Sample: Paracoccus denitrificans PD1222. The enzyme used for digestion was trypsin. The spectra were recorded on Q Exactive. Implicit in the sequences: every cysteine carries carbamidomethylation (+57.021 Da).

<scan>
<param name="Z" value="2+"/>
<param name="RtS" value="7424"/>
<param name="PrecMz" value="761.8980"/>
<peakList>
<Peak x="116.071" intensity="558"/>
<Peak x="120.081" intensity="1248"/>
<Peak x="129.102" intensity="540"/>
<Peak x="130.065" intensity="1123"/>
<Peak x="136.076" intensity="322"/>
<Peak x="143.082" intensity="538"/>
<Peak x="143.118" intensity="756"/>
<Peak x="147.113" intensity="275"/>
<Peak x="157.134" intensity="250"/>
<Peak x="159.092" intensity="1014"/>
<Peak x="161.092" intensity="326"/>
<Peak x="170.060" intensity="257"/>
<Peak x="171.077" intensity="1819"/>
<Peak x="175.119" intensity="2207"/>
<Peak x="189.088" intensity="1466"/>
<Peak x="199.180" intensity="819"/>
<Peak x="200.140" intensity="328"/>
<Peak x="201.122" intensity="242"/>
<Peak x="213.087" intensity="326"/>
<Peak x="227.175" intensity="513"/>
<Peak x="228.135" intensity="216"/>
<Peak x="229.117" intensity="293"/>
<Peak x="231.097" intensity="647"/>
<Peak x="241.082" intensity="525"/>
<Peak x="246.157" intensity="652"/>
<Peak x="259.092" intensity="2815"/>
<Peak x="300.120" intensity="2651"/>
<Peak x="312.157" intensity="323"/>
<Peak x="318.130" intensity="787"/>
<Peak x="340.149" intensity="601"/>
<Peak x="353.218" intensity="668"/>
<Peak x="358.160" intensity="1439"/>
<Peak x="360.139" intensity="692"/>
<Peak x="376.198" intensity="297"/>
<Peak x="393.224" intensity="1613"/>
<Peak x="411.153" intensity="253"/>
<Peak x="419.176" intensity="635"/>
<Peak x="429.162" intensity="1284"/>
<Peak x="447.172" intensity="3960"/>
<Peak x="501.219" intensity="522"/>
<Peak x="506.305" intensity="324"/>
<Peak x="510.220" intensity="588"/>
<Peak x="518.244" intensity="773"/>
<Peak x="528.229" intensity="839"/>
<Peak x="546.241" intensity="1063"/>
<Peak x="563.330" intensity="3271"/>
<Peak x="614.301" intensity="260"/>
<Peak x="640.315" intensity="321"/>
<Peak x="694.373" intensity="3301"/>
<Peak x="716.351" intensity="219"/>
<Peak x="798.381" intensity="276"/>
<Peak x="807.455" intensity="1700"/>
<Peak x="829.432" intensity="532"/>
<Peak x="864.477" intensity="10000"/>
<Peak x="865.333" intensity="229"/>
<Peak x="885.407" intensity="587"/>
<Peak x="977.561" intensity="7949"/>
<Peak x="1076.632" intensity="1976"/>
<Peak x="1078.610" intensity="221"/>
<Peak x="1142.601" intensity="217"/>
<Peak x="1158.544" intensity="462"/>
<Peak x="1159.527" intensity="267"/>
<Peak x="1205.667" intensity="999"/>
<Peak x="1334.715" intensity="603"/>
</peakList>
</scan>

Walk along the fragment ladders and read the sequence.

With m/z 761.8980 and charge 2+, the precursor has a neutral mass of 1521.781 Da.

The y ladder begins at 19.018 (water plus a proton) and is read from the C-terminus:
y1 175.119: +156.101 = R
y2 246.157: +71.038 = A
y3 393.224: +147.067 = F
y4 506.305: +113.081 = L/I
y5 563.330: +57.025 = G
y6 694.373: +131.043 = M
y7 807.455: +113.082 = L/I
y8 864.477: +57.022 = G
y9 977.561: +113.084 = L/I
y10 1076.632: +99.071 = V
y11 1205.667: +129.035 = E
y12 1334.715: +129.048 = E
The last y ion falls 188.07 short of MH+, which corresponds to tentatively G + M, or S + T, order unknown

From the N-terminus, the b series, with one proton (1.007) as its origin:
b2 189.088: +188.081 = tentatively G + M, or S + T, order unknown
b3 318.130: +129.042 = E
b4 447.172: +129.042 = E
b5 546.241: +99.069 = V
b7 716.351: +170.110 = tentatively A + V, or G + L/I, order unknown
b8 829.432: +113.081 = L/I

These steps get as far as [188.081]EEVLGLMGLFAR, leaving the gaps open. L is written for L/I.

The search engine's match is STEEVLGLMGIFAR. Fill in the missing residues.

188.081: ST, 188.080 by calculation
The peptide's calculated mass is 1521.786 Da.

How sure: confident, 99%
Peaks accounted for:
y1: 175.119
y2: 246.157
y3: 393.224
y4: 506.305
y5: 563.330
y6: 694.373
y7: 807.455
y8: 864.477
y9: 977.561
y10: 1076.632
y11: 1205.667
y12: 1334.715
b2: 189.088
b3: 318.130
b4: 447.172
b5: 546.241
b7: 716.351
b8: 829.432
y3-NH3: 376.198
b2-H2O: 171.077
b3-H2O: 300.120
b4-H2O: 429.162
b5-H2O: 528.229
a2: 161.092
a4: 419.176
a5: 518.244
int(EV-CO): 201.122
int(TE-H2O): 213.087
int(EV): 229.117
int(TE): 231.097
int(EE-H2O): 241.082
int(EE): 259.092
int(EEV-H2O): 340.149
int(EEV): 358.160
int(TEE): 360.139
imm F: 120.081